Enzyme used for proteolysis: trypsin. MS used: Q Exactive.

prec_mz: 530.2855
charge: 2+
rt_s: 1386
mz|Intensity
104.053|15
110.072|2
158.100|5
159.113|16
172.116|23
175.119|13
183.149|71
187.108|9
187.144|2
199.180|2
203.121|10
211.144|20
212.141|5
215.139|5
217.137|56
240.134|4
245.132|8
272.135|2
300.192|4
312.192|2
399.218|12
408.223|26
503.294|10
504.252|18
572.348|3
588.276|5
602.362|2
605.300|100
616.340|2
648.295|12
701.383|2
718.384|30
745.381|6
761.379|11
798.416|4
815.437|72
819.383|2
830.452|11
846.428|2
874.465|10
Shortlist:
* MLPITSQNR [near certain, 99%]
Modifications: none
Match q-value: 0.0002
Observed mass: 1058.556 Da
Marked peaks: 175.119 (y1 +R) | 504.252 (y4 +SQN) | 605.300 (y5 +T) | 718.384 (y6 +I) | 815.437 (y7 +P) | 408.223 (y7++) | 245.132 (b2 +ML) | 272.135 (y2-NH3) | 588.276 (y5-NH3) | 798.416 (y7-NH3) | 399.218 (y7-H2O++) | 217.137 (a2) | 183.149 (internal-LP-CO) | 187.144 (internal-IT-CO) | 211.144 (internal-LP) | 215.139 (internal-IT) | 312.192 (internal-PIT) | 104.053 (imm. M)